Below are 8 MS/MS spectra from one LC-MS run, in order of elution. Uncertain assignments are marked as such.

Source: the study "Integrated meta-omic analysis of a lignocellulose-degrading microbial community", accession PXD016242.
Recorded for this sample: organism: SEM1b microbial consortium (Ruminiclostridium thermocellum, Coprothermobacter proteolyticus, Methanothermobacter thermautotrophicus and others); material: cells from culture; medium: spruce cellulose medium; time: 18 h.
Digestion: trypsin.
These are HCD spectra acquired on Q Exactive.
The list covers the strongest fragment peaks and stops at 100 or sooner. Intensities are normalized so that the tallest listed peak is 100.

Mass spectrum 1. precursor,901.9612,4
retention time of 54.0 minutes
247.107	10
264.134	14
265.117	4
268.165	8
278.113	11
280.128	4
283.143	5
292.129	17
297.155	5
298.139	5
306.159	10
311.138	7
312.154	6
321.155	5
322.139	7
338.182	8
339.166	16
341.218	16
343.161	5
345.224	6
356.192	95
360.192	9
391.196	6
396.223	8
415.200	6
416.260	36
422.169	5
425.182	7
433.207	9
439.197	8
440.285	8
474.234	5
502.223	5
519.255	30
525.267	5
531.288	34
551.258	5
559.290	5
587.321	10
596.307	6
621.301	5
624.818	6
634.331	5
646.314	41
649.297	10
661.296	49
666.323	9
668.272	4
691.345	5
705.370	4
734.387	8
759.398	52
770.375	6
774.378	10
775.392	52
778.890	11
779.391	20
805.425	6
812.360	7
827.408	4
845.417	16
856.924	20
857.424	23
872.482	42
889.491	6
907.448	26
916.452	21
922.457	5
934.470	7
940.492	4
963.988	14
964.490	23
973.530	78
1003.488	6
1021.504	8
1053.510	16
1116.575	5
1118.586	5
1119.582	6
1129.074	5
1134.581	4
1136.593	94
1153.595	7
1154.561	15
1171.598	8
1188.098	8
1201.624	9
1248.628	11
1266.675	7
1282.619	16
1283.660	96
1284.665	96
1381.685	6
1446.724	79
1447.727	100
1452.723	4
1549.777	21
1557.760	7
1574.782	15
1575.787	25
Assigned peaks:
* 268.165 = int. PAV
* 306.159 = y2
* 341.218 = b3
* 343.161 = int. GGVE
* 360.192 = int. LVM(ox)
* 396.223 = int. PAVQ
* 433.207 = int. TYPA
* 440.285 = b4
* 587.321 = b5
* 634.331 = int. PAVQTH
* 661.296 = y5
* 691.345 = y12 2+
* 734.387 = b6
* 774.378 = y6
* 775.392 = y14 2+
* 805.425 = b7
* 827.408 = y7-H2O
* 845.417 = y7
* 856.924 = y15 2+
* 857.424 = y15 2+ M+1
* 907.448 = y16 2+
* 916.452 = y8
* 934.470 = b8
* 963.988 = y17 2+
* 964.490 = y17 2+ M+1
* 1003.488 = b9-H2O
* 1021.504 = b9
* 1053.510 = y9
* 1116.575 = b10-H2O
* 1134.581 = b10
* 1154.561 = y10
* 1248.628 = b12
* 1282.619 = y11
* 1381.685 = y12
* 1452.723 = y13
* 1549.777 = y14
Putative IDs:
- VQLVM(ox)FAESLGGVESLITYPAVQTHAAIPEEMR picked at isotope +2 (99%)
Modifications: oxidation on M5
Cleavages seen: 23 of 32
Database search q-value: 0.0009
From protein: Cys/Met metabolism pyridoxal-phosphate-dependent protein (Cthe_2799, A3DJ69)
Taxon: Acetivibrio thermocellus
Precursor neutral mass: 3603.816 Da (M+2 peak)
Residues the ladder does not order: V1-L3, V13-L16, P29-E31, M32-R33

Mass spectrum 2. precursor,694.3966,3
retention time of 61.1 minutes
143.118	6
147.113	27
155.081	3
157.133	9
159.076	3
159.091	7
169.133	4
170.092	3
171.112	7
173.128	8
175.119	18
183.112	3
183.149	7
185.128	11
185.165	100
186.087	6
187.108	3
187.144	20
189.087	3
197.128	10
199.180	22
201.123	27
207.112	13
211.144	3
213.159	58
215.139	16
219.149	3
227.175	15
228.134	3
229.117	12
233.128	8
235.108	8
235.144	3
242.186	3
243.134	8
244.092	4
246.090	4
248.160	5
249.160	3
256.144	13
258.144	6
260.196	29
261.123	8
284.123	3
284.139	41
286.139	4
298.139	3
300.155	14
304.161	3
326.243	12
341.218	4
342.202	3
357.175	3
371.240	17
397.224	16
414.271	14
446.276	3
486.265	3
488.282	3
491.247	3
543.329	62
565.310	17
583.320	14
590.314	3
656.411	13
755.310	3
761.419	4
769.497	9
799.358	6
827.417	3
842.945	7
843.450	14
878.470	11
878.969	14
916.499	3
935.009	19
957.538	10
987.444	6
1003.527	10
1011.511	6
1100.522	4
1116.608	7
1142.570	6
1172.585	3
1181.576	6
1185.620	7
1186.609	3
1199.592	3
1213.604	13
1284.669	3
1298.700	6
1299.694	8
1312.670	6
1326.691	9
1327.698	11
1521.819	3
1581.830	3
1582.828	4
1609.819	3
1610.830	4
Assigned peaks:
* 147.113 = y1
* 159.091 = imm. W
* 185.165 = a2
* 213.159 = b2
* 228.134 = int. GGL
* 242.186 = y2-H2O
* 260.196 = y2
* 326.243 = b3
* 397.224 = int. IPW
* 446.276 = y3
* 543.329 = y4
* 656.411 = y5
* 761.419 = b8
* 769.497 = y6
* 842.945 = y15 2+
* 878.470 = y16 2+
* 878.969 = y16 2+ M+1
* 935.009 = y17 2+
* 1011.511 = b10
* 1181.576 = b12-H2O
* 1199.592 = b12
* 1312.670 = b13
* 1521.819 = y14
Putative IDs:
- VILAYSGGLDTSIIIPWLK plus a sodium ion in place of a proton (+21.982 Da), site not determined (90%)
From protein: Argininosuccinate synthase (argG, A3DBU1)
Taxon: Acetivibrio thermocellus
Precursor neutral mass: 2080.168 Da

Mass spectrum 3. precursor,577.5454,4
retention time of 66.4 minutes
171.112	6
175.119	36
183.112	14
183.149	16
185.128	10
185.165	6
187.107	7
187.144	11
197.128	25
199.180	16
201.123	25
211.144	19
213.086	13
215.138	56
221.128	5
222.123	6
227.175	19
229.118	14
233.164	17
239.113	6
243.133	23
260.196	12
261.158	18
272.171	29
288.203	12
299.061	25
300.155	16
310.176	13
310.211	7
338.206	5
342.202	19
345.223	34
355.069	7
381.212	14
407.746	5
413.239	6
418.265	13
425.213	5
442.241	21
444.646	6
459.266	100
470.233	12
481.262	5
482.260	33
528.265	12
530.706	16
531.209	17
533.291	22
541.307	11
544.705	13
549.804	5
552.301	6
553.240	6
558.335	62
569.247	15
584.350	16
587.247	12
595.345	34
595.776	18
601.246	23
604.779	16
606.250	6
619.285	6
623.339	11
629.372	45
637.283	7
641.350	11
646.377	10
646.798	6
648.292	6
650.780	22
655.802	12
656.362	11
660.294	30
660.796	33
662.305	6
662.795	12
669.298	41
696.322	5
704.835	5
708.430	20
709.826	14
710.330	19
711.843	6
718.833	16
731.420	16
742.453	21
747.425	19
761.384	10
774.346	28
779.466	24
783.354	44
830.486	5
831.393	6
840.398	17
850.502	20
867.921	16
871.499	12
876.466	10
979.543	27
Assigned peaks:
* 175.119 = y1
* 215.138 = a2
* 243.133 = b2
* 288.203 = y2
* 338.206 = b3-H2O
* 342.202 = int. VEL
* 345.223 = y3
* 413.239 = int. VELA
* 442.241 = y4-NH3
* 459.266 = y4
* 541.307 = y5-NH3
* 558.335 = y5
* 629.372 = y6
* 711.843 = y13 2+
* 742.453 = y7
* 761.384 = y14 2+
* 871.499 = y8
Putative IDs:
- EILFAPDVVGEEVELAVNGLR and a calcium ion in place of two protons (+37.947 Da), position not fixed by the fragments (90%)
From protein: Phosphoglycerate kinase (pgk, B5Y8I0)
Taxon: Coprothermobacter proteolyticus
Precursor neutral mass: 2306.152 Da

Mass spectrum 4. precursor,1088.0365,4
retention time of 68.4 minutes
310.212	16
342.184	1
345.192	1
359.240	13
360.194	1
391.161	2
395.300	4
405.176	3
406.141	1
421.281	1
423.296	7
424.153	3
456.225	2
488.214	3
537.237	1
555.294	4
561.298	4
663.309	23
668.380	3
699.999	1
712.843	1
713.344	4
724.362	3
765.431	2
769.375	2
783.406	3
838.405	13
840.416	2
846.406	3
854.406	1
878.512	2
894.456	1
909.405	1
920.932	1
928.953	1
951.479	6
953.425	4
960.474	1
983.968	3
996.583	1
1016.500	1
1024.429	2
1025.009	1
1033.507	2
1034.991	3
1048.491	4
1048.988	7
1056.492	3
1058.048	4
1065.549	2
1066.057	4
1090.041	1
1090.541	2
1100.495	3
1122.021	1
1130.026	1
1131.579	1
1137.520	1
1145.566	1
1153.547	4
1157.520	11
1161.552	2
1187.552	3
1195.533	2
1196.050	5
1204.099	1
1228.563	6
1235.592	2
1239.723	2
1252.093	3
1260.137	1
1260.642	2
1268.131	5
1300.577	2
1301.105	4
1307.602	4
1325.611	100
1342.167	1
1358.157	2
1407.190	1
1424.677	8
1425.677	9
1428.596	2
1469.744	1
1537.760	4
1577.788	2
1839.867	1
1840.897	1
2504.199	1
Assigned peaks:
* 310.212 = b3
* 359.240 = y3
* 391.161 = int. DFQ
* 395.300 = a4
* 405.176 = int. FQE
* 421.281 = int. LPIP
* 423.296 = b4
* 488.214 = int. PAGFD
* 561.298 = y5
* 663.309 = y12 2+
* 712.843 = y13 2+
* 724.362 = y6
* 838.405 = y7
* 953.425 = y8
* 1034.991 = y38 4+
* 1065.549 = b21 2+
* 1066.057 = b21 2+ M+1
* 1100.495 = y9
* 1157.520 = y10
* 1228.563 = y11
* 1307.602 = y12-H2O
* 1325.611 = y12
* 1424.677 = y13
* 1425.677 = y13 M+1
* 1537.760 = y14
Putative IDs:
- VLPIPLM(ox)NVIN(deam)GGVHADSGLDFQEFMIVPAGFDNYSDALR (65%)
- VLPIPLM(ox)N(deam)VINGGVHADSGLDFQEFMIVPAGFDNYSDALR (15%)
From protein: Enolase (eno, B5Y9E0)
Taxon: Coprothermobacter proteolyticus
Precursor neutral mass: 4348.117 Da

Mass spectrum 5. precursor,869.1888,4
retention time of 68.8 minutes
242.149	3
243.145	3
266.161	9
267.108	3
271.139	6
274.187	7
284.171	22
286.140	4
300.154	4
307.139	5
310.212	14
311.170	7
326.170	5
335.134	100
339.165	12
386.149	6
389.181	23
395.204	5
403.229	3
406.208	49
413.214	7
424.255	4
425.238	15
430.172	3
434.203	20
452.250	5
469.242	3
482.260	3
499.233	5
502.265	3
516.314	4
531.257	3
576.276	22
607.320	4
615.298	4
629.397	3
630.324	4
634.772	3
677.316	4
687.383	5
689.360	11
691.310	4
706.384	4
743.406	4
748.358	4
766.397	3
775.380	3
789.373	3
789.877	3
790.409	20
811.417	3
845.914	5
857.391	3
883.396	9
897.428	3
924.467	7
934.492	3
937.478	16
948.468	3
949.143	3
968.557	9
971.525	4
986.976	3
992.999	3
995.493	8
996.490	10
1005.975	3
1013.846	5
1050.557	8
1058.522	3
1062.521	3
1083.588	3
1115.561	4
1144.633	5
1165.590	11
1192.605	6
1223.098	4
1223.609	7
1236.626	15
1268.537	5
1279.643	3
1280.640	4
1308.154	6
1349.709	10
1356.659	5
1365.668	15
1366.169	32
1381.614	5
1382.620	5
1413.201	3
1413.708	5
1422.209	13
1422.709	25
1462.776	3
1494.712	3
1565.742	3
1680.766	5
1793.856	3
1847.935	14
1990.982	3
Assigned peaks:
* 242.149 = int. QI
* 266.161 = y2-H2O
* 267.108 = int. EH
* 271.139 = int. GNV
* 284.171 = y2
* 286.140 = int. IN(deam)G
* 300.154 = int. LAD
* 307.139 = a3
* 310.212 = int. PVI
* 311.170 = int. NVP
* 335.134 = b3
* 386.149 = int. PC(cam)Q
* 395.204 = y3-H2O
* 406.208 = a4
* 413.214 = y3
* 425.238 = int. PVIN(deam)
* 430.172 = int. YEH
* 434.203 = b4
* 469.242 = y7 2+
* 482.260 = int. PVIN(deam)G
* 499.233 = int. PC(cam)QI
* 531.257 = b5
* 576.276 = y4
* 630.324 = b6
* 689.360 = y5
* 743.406 = b7
* 790.409 = y6
* 924.467 = y15 2+
* 937.478 = y7
* 948.468 = y24 3+
* 992.999 = y16 2+
* 1005.975 = b18 2+
* 1013.846 = y26 3+
* 1050.557 = y8
* 1058.522 = y17 2+
* 1062.521 = b19 2+
* 1165.590 = y9
* 1223.098 = y20 2+
* 1223.609 = y20 2+ M+1
* 1236.626 = y10
* 1279.643 = y21 2+
* 1308.154 = y22 2+
* 1349.709 = y11
* 1356.659 = y23-H2O 2+
* 1365.668 = y23 2+
* 1366.169 = y23 2+ M+1
* 1413.201 = y24-H2O 2+
* 1413.708 = y24-NH3 2+
* 1422.209 = y24 2+
* 1422.709 = y24 2+ M+1
* 1847.935 = y15
Putative IDs:
- YGNVPVIN(deam)GLTDLMHPC(cam)QILADLFTIYEHK picked at isotope +1 (90%)
Modifications: deamidation on N8 and carbamidomethylation on C17
Cleavages seen: 22 of 29
From protein: Ornithine carbamoyltransferase (Cthe_1869, A3DGL1)
Taxon: Acetivibrio thermocellus
Precursor neutral mass: 3472.726 Da (M+1 peak)
Residues the ladder does not order: Y1-N3, T11-L13, P16-Q18, H29-K30

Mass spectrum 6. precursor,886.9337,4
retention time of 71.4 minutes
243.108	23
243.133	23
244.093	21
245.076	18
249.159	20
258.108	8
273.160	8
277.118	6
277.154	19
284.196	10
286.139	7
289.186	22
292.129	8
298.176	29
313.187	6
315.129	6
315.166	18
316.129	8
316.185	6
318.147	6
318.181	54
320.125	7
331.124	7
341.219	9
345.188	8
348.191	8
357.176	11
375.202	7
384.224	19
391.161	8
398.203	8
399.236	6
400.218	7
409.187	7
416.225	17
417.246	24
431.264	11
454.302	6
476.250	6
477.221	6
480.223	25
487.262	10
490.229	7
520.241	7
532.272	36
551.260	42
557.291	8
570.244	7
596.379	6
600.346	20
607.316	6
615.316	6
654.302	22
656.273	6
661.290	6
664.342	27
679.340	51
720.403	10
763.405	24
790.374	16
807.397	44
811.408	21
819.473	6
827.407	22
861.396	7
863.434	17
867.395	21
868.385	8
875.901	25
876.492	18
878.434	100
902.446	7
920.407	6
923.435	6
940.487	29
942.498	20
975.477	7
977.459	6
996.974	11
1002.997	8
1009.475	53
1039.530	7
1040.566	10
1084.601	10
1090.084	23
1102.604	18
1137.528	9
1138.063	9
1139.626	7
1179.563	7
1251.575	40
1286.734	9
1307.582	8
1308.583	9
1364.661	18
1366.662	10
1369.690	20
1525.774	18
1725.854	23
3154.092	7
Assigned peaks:
* 289.186 = y3
* 298.176 = int. ITT-H2O
* 315.129 = int. DQA
* 315.166 = int. NSI
* 316.185 = int. ITT
* 318.181 = b3
* 331.124 = int. ENS
* 341.219 = int. LLN
* 357.176 = int. IEN
* 375.202 = int. FLN
* 391.161 = int. KDM(ox)
* 399.236 = y4-H2O
* 400.218 = y4-NH3
* 417.246 = y4
* 431.264 = b4
* 490.229 = int. FLND
* 532.272 = y5
* 654.302 = b11 2+
* 679.340 = y6
* 790.374 = y7-NH3
* 807.397 = y7
* 875.901 = b15 2+
* 878.434 = y8
* 923.435 = b16-H2O 2+
* 940.487 = y17 2+
* 1009.475 = y9
* 1137.528 = y10
* 1138.063 = b20-NH3 2+
* 1251.575 = y11
* 1307.582 = b11
* 1308.583 = b11 M+1
* 1364.661 = y12
Putative IDs:
- GLFLNDKDM(ox)QEIENSITTLLNQMAQFDQAAK picked at isotope +2 (95%)
Modifications: oxidation on M9
Cleavages seen: 15 of 30
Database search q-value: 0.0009
From protein: PpiC-type peptidyl-prolyl cis-trans isomerase (Cthe_2633, A3DIQ3)
Taxon: Acetivibrio thermocellus
Precursor neutral mass: 3543.706 Da (M+2 peak)
Residues the ladder does not order: G1-F3, N5-E11, I12-N14, I16-L19, A29-K31

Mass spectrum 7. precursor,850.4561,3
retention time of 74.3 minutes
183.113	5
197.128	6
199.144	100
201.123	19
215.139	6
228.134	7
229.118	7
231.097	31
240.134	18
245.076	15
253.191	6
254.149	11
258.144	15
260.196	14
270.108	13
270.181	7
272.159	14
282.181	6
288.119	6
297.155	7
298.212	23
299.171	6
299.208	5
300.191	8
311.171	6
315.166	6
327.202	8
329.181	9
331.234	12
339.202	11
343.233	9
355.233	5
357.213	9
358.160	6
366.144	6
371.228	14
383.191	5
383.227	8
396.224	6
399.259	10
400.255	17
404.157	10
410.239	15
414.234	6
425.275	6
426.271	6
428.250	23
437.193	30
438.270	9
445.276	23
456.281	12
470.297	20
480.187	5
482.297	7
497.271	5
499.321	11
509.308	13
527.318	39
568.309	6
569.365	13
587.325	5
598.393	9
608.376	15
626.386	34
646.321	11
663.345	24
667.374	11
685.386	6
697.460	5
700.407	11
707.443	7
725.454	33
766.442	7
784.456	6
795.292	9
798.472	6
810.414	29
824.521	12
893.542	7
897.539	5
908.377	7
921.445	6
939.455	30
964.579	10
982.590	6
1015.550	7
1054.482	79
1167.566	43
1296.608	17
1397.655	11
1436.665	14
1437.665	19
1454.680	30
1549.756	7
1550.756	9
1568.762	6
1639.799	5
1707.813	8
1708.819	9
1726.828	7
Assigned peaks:
* 183.113 = int. VT-H2O
* 199.144 = b2
* 201.123 = int. VT
* 228.134 = int. GLG
* 229.118 = int. ID
* 231.097 = int. TE
* 240.134 = int. VTG-H2O
* 245.076 = int. DE
* 254.149 = int. TGL-H2O
* 258.144 = int. VTG
* 260.196 = y2
* 270.108 = int. GTE-H2O
* 270.181 = int. LGV
* 272.159 = int. TGL
* 282.181 = int. VVT-H2O
* 288.119 = int. GTE
* 298.212 = b3
* 299.171 = int. NAI
* 300.191 = int. VVT
* 327.202 = int. GLGV
* 329.181 = int. TGLG
* 331.234 = y3
* 357.213 = int. VVTG
* 358.160 = int. EID
* 366.144 = int. FW(diox)
* 371.228 = int. VTGL
* 399.259 = b4
* 404.157 = int. W(diox)NA
* 428.250 = y4-NH3
* 438.270 = b5-H2O
* 445.276 = y4
* 456.281 = b5
* 480.187 = int. FW(diox)N
* 569.365 = b6
* 598.393 = a7
* 608.376 = b7-H2O
* 626.386 = b7
* 646.321 = y5-NH3
* 663.345 = y5
* 697.460 = a8
* 707.443 = b8-H2O
* 725.454 = b8
* 810.414 = y6
* 824.521 = b9
* 893.542 = b10-H2O
* 921.445 = y7-H2O
* 939.455 = y7
* 964.579 = b11-H2O
* 982.590 = b11
* 1054.482 = y8
* 1167.566 = y9
* 1296.608 = y10
* 1397.655 = y11
* 1436.665 = y12-H2O
* 1437.665 = y12-H2O M+1
* 1454.680 = y12
* 1549.756 = y13-H2O
* 1550.756 = y13-H2O M+1
* 1707.813 = y15-H2O
* 1708.819 = y15-H2O M+1
Putative IDs:
- VVVTGLGVVSALGTEIDEFW(diox)NAIK (90%)
Modifications: dioxidation on W20
Precursor mass error: +1.6 ppm
Cleavages seen: 20 of 23
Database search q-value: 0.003
From protein: 3-oxoacyl-[acyl-carrier-protein] synthase 2 (Cthe_0932, A3DDY7)
Taxon: Acetivibrio thermocellus
Precursor neutral mass: 2548.346 Da
Residues the ladder does not order: S10-A11, I23-K24

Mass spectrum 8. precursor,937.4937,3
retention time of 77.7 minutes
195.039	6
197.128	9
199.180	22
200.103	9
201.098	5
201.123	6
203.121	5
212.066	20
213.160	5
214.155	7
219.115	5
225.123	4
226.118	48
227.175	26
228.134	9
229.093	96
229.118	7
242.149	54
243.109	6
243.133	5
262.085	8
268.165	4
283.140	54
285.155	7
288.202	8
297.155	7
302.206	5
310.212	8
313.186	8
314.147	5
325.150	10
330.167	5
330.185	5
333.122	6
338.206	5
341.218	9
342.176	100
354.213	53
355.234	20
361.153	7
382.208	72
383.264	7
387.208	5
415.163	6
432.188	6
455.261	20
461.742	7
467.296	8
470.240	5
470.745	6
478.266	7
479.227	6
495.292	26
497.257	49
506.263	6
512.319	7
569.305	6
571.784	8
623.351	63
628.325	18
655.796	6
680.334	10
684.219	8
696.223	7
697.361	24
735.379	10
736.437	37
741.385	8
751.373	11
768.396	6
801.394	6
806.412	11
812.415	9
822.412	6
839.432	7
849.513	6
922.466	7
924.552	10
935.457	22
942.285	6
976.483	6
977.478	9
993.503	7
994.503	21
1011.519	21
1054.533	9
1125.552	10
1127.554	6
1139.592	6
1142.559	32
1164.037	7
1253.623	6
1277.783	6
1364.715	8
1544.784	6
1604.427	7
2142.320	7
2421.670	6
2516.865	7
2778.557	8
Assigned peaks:
* 201.098 = a2
* 212.066 = b2-NH3
* 229.093 = b2
* 283.140 = int. PQG
* 285.155 = int. QGV
* 302.206 = y3
* 313.186 = int. LAQ
* 314.147 = int. NQA
* 325.150 = b3-NH3
* 333.122 = int. ANM(ox)
* 341.218 = int. NIL
* 342.176 = b3
* 355.234 = int. LQL
* 361.153 = int. NM(ox)V
* 382.208 = int. VPQG
* 387.208 = int. AMLA
* 432.188 = int. ANM(ox)V
* 455.261 = b4
* 495.292 = int. PQGVL
* 569.305 = b5
* 623.351 = int. PQGVLQ
* 680.334 = b6-NH3
* 697.361 = b6
* 751.373 = b7-NH3
* 768.396 = b7
* 822.412 = b8-NH3
* 839.432 = b8
* 922.466 = b9-H2O
* 924.552 = y9
* 993.503 = b10-H2O
* 994.503 = b10-NH3
* 1011.519 = b10
* 1142.559 = b11
Putative IDs:
- NNILNQAATAMLAQANM(ox)VPQGVLQLLG picked at isotope +1 (70%)
- NNILNQAATAMLAQAN(deam)M(ox)VPQGVLQLLG (15%)
From protein: Flagellin (Cthe_2237, A3DHL0)
Taxon: Acetivibrio thermocellus
Precursor neutral mass: 2809.459 Da (M+1 peak)